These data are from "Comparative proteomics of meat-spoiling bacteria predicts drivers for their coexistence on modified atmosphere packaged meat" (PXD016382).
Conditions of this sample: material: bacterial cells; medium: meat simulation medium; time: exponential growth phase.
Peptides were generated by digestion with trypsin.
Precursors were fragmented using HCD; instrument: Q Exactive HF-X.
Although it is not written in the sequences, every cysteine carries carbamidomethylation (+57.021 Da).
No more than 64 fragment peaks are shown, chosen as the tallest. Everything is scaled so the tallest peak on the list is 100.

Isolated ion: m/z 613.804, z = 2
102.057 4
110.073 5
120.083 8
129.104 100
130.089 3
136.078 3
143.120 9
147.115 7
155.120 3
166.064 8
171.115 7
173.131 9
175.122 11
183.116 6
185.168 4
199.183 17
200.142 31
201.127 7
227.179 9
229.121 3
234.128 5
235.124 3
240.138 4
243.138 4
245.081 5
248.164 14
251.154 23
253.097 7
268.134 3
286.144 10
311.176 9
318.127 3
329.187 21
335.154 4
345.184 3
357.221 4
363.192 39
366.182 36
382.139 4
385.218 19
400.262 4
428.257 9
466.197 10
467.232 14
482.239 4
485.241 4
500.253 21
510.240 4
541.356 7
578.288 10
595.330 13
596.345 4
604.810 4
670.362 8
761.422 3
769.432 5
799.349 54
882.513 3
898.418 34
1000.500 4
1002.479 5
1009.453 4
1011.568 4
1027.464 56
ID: AKEVWFMCR - 99%
Calculated mass: 1225.5736 Da; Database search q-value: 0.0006; Precursor neutral mass: 1225.593 Da; Order not shown by the fragments: W5-F6
Annotated peaks:
  175.122 y1
  335.154 y2
  466.197 y3
  799.349 y5
  898.418 y6
  1027.464 y7
  578.288 y8 2+
  200.142 b2
  329.187 b3
  428.257 b4
  318.127 y2-NH3
  1009.453 y7-H2O
  183.116 b2-NH3
  311.176 b3-H2O
  400.262 a4
  357.221 int. KEV
  102.057 imm(E)
  120.083 imm(F)